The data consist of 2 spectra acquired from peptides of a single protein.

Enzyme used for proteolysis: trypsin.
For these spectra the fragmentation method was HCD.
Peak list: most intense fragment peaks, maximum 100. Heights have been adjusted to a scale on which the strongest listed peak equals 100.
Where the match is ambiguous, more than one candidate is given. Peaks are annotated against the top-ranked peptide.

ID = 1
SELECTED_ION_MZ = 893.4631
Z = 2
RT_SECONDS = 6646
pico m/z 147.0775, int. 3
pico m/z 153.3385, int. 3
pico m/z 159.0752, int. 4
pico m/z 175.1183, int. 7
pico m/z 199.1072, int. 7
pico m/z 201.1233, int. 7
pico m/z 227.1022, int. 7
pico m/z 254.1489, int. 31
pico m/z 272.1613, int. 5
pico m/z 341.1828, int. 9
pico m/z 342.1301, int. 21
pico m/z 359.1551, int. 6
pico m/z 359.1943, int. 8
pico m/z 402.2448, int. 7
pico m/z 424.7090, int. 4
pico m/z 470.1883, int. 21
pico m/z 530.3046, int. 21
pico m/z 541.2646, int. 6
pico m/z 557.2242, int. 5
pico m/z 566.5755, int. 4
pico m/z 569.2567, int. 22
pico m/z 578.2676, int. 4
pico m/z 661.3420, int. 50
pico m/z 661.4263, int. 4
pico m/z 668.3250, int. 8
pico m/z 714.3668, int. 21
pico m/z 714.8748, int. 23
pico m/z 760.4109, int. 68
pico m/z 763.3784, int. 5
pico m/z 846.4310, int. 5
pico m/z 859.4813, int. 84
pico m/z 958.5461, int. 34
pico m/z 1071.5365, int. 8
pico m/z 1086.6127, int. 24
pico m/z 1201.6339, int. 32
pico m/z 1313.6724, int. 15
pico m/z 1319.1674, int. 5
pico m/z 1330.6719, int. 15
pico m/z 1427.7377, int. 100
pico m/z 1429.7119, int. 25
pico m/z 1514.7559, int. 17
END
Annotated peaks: 159.08 b2 | 175.12 y1 | 199.11 internal PE-CO | 201.12 internal SL | 227.10 internal PE | 254.15 b3-H2O | 272.16 b3 | 341.18 b4-H2O | 342.13 internal PED | 359.19 b4 | 402.24 y3 | 470.19 internal PEDQ | 530.30 y4 | 569.26 internal PEDQV | 661.34 y5 | 668.33 internal PEDQVV | 714.37 y12(2+) | 714.87 y12(2+) M+1 | 760.41 y6 | 859.48 y7 | 958.55 y8 | 1086.61 y9 | 1201.63 y10 | 1330.67 y11 | 1427.74 y12 | 1514.76 y13
First choice: ASLSPEDQVVVMQNLR, 99%

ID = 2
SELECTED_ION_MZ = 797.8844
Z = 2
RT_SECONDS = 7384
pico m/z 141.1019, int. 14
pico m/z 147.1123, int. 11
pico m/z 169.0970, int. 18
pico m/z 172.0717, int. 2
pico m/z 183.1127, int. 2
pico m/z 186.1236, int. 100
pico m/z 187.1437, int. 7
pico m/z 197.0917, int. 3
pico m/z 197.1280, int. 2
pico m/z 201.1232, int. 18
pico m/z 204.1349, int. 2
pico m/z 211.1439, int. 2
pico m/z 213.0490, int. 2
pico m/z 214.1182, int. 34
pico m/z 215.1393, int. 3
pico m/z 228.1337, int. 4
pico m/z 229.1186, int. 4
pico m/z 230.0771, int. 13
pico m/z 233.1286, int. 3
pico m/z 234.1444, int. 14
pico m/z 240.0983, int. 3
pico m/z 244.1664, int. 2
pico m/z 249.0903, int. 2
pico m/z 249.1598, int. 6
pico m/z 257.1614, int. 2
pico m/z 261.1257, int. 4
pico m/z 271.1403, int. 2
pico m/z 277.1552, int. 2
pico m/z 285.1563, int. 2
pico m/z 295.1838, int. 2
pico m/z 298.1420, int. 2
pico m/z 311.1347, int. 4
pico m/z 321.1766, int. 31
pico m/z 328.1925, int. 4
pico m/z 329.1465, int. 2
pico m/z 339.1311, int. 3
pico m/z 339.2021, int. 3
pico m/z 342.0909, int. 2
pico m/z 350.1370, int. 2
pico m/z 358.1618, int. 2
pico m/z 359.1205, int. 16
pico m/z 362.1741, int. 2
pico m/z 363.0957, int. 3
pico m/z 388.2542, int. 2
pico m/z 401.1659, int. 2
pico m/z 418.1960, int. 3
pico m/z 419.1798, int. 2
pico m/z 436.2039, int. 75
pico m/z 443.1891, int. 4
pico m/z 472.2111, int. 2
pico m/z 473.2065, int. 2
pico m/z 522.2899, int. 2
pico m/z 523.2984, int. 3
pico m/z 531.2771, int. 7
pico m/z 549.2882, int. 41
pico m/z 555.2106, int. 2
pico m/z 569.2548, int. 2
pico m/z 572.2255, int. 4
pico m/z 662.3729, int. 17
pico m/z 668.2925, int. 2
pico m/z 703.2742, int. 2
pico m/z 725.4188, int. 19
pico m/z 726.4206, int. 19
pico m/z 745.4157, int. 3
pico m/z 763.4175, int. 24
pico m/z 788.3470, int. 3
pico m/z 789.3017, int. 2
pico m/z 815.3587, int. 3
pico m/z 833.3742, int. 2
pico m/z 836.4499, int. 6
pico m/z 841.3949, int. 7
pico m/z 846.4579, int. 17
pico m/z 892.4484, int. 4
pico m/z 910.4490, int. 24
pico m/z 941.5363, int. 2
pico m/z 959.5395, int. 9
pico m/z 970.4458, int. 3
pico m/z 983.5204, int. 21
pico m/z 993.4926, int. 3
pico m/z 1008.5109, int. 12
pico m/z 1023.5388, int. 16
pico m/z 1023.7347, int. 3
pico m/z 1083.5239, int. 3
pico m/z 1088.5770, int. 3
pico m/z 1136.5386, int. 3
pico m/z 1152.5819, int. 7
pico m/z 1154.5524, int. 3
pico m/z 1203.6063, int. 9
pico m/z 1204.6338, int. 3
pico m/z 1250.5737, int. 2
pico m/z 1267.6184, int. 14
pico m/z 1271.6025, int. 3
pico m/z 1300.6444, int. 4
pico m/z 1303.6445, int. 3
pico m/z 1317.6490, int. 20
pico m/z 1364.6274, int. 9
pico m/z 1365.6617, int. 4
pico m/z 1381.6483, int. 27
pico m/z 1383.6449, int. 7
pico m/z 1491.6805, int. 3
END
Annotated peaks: 147.11 y1 | 186.12 a2 | 187.14 internal TL-CO | 197.09 b2-NH3 | 197.13 internal TL-H2O | 201.12 internal LN(+0.98)-CO | 214.12 b2 | 215.14 internal TL | 229.12 internal LN(+0.98) | 230.08 internal ND | 234.14 y2 | 249.09 internal M(+15.99)T | 261.13 internal LM(+15.99) | 311.13 b3-NH3 | 321.18 y3 | 329.15 internal VND | 358.16 internal DEL | 359.12 internal NDE | 362.17 internal LM(+15.99)T | 418.20 y4-H2O | 419.18 y4-NH3 | 436.20 y4 | 443.19 b4 | 531.28 y5-H2O | 549.29 y5 | 572.23 b5 | 662.37 y6 | 668.29 b6-NH3 | 745.42 y7-H2O | 763.42 y7 | 846.46 y8-CH4SO | 892.45 y8-H2O | 910.45 y8 | 959.54 y9-CH4SO | 1023.54 y9 | 1088.58 y10-CH4SO | 1152.58 y10 | 1203.61 y11-CH4SO | 1250.57 y11-NH3 | 1267.62 y11 | 1317.65 y12-CH4SO | 1364.63 y12-NH3 | 1381.65 y12
First choice: NVNDELM(+15.99)TLLN(+0.98)SSK, 99%

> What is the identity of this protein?
Iron-containing redox enzyme family protein (Bd2464, Q6MKD5, Bdellovibrio bacteriovorus).

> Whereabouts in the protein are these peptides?
NVNDELMTLLNSSK (6-19), ASLSPEDQVVVMQNLR (175-190).

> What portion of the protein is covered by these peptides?
30 of its 215 residues (14%).